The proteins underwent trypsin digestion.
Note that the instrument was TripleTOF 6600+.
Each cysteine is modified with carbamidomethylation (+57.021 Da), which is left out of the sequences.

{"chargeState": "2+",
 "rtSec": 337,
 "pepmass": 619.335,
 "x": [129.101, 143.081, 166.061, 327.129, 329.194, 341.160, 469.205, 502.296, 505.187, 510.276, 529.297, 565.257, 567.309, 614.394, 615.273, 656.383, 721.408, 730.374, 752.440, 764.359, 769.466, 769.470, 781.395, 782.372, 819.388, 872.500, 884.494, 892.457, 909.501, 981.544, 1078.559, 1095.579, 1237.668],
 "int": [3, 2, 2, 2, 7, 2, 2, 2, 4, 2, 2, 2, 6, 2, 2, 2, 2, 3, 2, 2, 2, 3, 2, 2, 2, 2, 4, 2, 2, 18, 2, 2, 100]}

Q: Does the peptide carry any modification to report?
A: Modifications to report: none.

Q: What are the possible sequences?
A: AANPDLQAKPGR [very high]

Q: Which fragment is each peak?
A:
m/z 329.194: y(3)
m/z 656.383: y(6)
m/z 769.470: y(7)
m/z 884.494: y(8)
m/z 981.544: y(9)
m/z 1095.579: y(10)
m/z 143.081: b(2)
m/z 469.205: b(5)
m/z 781.395: b(8)
m/z 752.440: y(7)-NH3
m/z 1078.559: y(10)-NH3
m/z 565.257: b(6)-NH3
m/z 764.359: b(8)-NH3
m/z 892.457: b(9)-NH3
m/z 1237.668: parent
m/z 327.129: NPD internal

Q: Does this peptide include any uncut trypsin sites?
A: No missed cleavages.

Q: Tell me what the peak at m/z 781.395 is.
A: The annotation at m/z 781.395 is b(8), which stands for the first 8 residues (AANPDLQA), charge 1+.

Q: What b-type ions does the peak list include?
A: b2, b5 and b8.